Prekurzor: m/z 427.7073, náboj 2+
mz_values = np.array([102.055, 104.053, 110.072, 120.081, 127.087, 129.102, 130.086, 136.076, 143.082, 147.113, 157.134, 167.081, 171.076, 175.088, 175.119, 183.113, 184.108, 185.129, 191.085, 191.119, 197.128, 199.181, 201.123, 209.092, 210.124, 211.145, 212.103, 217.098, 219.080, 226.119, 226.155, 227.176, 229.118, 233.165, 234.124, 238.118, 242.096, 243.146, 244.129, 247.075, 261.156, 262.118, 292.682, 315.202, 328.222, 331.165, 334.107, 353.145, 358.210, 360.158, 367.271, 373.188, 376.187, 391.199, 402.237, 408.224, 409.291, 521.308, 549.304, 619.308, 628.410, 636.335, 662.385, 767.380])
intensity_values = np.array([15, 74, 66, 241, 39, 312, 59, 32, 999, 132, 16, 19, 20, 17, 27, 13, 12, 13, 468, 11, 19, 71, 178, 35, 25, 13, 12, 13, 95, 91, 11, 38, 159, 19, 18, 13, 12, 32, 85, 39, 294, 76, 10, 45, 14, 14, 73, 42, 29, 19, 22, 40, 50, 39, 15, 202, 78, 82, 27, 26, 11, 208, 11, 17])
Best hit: SMDIFNK 0.99
Formula: C37H59N9O12S
Backbone bonds with an ion: 6 of 6
Protein: FACT complex subunit spt16 (dre4, Q8IRG6)
Measured neutral mass: 853.400 Da
Specificity: one end was not made by the enzyme
Ions assigned: Imm-M = 104.053; Imm-F = 120.081; y1-H2O = 129.102; y1-NH3 = 130.086; y1 = 147.113; a2 = 191.085; internal-DI-CO = 201.123; b2 = 219.080; internal-DI = 229.118; internal-FN-CO = 234.124; y2-H2O = 243.146; y2-NH3 = 244.129; internal-MD = 247.075; y2 = 261.156; internal-FN = 262.118; b3 = 334.107; internal-MDI = 360.158; internal-DIF = 376.187; y3-NH3 = 391.199; y3 = 408.224; y4 = 521.308; y5-NH3 = 619.308; y5 = 636.335; y6 = 767.380

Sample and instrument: The sample material stems from Drosophila melanogaster. Peptides were produced with trypsin as the protease. The instrument was Q Exactive, and the fragmentation method was HCD.